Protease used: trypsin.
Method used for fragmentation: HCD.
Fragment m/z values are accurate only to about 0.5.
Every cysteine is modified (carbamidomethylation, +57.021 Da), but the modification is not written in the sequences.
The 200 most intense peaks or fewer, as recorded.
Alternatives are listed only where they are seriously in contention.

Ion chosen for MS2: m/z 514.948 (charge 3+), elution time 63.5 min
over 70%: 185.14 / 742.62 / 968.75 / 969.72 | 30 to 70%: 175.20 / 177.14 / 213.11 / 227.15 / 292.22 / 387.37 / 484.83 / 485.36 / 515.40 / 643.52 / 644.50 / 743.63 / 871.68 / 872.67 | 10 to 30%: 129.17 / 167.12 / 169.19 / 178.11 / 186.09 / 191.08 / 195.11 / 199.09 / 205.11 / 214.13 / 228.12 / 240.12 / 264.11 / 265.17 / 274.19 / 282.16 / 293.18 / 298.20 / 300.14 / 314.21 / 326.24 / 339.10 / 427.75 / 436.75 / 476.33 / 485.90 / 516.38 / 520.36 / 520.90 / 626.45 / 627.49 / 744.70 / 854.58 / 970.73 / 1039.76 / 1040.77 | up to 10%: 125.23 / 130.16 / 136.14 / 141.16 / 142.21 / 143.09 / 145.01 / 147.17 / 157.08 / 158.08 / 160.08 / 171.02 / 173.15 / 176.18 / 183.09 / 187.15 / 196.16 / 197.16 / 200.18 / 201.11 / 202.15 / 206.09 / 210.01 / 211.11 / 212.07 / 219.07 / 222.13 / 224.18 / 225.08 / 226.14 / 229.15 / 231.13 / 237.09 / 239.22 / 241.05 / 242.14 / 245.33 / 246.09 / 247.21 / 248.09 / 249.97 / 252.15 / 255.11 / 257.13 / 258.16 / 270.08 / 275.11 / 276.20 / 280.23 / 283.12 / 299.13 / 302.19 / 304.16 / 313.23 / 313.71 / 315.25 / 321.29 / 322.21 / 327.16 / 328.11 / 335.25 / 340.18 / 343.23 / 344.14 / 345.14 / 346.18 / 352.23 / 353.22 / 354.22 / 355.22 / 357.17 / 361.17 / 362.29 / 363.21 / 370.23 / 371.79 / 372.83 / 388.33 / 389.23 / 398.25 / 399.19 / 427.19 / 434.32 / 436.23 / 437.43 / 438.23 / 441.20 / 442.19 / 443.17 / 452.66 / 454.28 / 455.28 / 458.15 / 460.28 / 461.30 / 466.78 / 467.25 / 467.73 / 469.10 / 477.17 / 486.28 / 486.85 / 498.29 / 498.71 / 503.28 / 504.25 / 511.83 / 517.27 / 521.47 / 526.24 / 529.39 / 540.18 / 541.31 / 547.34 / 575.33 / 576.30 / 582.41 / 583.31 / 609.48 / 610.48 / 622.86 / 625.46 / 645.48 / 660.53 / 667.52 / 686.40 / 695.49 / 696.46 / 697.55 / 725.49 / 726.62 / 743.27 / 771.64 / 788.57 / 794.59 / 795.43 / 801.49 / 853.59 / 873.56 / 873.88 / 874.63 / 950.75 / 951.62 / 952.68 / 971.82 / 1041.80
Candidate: DPSGFAPEVQKIVR, firm, 99%
Bonds covered: 10 of 13; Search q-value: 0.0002; Measured neutral mass: 1541.822 Da
Annotated peaks:
185.14  a2
968.75  y8
742.62  y6
643.52  y5
484.83  y8++
871.68  y7
213.11  b2
175.20  y1
387.37  y3
274.19  y2
520.36  y9++
626.45  y5-NH3 or b12-H2O++
195.11  b2-H2O
1039.76  y9
282.16  b3-H2O
300.14  b3
854.58  y7-NH3
371.79  y6++
388.33  y3 iso1
575.33  b6
504.25  b5
801.49  b8